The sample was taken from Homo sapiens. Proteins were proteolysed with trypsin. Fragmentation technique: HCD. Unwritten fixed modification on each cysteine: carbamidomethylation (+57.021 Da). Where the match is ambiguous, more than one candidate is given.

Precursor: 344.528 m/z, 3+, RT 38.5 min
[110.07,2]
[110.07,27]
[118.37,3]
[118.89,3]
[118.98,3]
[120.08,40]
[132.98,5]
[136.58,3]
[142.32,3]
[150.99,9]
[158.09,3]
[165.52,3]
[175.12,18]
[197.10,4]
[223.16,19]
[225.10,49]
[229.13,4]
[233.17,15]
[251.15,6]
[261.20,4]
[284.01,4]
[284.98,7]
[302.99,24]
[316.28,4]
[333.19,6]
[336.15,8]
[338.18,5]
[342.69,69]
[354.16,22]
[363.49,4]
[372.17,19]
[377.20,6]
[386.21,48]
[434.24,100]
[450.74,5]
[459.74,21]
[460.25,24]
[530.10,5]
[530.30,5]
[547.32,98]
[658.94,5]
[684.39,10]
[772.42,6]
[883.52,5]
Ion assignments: {"175.12": "y1 +R", "333.19": "y3 +SA", "434.24": "y4 +T", "547.32": "y5 +I", "684.39": "y6 +H", "342.69": "y6(2+)", "386.21": "y7(2+) +S", "459.74": "y8(2+) +F", "158.09": "y1-17", "229.13": "y2-17", "530.30": "y5-17", "377.20": "y7-18(2+)", "450.74": "y8-18(2+)", "233.17": "a2", "197.10": "SH-28 internal", "223.16": "HI-28 internal", "225.10": "SH internal", "251.15": "HI internal", "338.18": "SHI internal", "354.16": "FSH-18 internal", "372.17": "FSH internal", "110.07": "immonium H", "120.08": "immonium F", "460.25": "y8(2+) isotope"}
Sequences that fit:
1) LFSHITSAR	high, 99%
Chemical formula: C46H74N14O13
Theoretical neutral mass: 1030.5560 Da
Cleavages seen: 7 of 8
Organism: Homo sapiens
Neutral mass: 1030.562 Da